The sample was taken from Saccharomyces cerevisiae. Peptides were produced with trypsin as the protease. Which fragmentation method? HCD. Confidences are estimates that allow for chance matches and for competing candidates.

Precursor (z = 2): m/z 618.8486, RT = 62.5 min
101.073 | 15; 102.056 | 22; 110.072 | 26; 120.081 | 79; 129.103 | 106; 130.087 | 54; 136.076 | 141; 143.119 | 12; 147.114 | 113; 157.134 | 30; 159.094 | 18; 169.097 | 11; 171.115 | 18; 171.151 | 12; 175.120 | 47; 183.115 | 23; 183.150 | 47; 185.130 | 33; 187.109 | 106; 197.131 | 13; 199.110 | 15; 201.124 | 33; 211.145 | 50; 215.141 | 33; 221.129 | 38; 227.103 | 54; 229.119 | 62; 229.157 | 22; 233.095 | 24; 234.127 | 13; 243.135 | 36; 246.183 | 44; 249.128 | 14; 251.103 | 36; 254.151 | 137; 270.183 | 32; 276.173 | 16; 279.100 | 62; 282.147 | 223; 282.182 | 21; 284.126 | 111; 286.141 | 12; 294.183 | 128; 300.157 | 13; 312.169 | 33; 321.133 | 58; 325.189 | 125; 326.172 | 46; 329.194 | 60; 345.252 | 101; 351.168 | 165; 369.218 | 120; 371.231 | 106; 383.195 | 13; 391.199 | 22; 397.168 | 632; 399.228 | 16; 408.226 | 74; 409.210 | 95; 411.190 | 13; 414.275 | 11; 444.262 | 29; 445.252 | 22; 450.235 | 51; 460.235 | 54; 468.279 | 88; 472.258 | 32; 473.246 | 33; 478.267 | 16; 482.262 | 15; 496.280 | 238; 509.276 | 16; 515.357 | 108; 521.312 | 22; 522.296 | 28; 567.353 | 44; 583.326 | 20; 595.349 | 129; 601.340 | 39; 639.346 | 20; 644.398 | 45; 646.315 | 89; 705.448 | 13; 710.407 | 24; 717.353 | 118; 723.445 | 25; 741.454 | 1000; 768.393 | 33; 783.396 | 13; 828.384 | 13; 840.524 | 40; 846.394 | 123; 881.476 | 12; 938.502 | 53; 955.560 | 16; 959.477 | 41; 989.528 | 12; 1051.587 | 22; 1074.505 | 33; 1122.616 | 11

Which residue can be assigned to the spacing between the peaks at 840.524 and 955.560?
Subtraction gives 115.036, which matches the residue mass of aspartate (D) (115.027).

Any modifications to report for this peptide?
Yes, the following: cyclisation to pyroglutamate on the N-terminus.

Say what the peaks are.
147.114 y(1); 246.183 y(2); 345.252 y(3); 515.357 y(5); 644.398 y(6); 741.454 y(7); 371.231 y(7)²⁺; 840.524 y(8); 955.560 y(9); 282.147 b(3); 129.103 y(1)-H2O; 130.087 y(1)-NH3; 229.157 y(2)-NH3; 723.445 y(7)-H2O; 254.151 a(3); 143.119 int GL-CO; 171.115 int GL; 197.131 int VP; 199.110 int PE-CO; 201.124 int LD-CO; 227.103 int PE; 229.119 int LD; 270.183 int GIV; 284.126 int PEG; 286.141 int GLD; 300.157 int EGI; 326.172 int VPE; 383.195 int VPEG; 399.228 int EGIV; 496.280 int PEGIV; 595.349 int PEGIVV; 101.073 imm(Q); 102.056 imm(E)

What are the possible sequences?
1. [Gln->pyro-Glu]-QGLDVPEGIVVK, 99%
Apparently also in the isolation window: YDIEAWMPGR/2 at m/z 619.29, with 175.120 y(1); 279.100 b(2); 329.194 y(3); 460.235 y(4); 646.315 y(5); 717.353 y(6); 846.394 y(7); 959.477 y(8); 1074.505 y(9)